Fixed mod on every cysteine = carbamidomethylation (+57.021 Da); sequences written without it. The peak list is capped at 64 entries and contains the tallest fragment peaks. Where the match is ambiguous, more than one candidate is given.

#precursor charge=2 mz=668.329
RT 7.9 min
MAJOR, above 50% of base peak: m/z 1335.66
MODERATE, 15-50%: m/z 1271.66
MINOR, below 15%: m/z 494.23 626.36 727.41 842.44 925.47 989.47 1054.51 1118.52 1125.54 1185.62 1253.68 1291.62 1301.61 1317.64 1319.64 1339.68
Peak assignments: 494.23: y(4), 626.36: b(5), 727.41: b(6), 842.44: b(7), 925.47: b(8)-CH4SO, 989.47: b(8), 1054.51: b(9)-CH4SO, 1118.52: b(9), 1335.66: precursor
First choice: LRENLTDM(ox)EAK
Match confidence: fairly confident, 90%
PTMs: oxidation on M8; Formula: C54H94N16O21S; Calculated monoisotopic mass: 1334.6500 Da; Bond coverage: 5 of 10; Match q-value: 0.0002; Source protein: CAP-Gly domain-containing linker protein 1 (Clip1, Q922J3); Residues: 851-861; Species: Mus musculus; Order not fixed by the main ion series: L1-L5, A10-K11

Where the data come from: This sample is of Mus musculus origin. Sample details: extract: BONCAT-labelled protein enrichment (DBCO beads). The digest was prepared with trypsin. MS instrument: timsTOF Pro.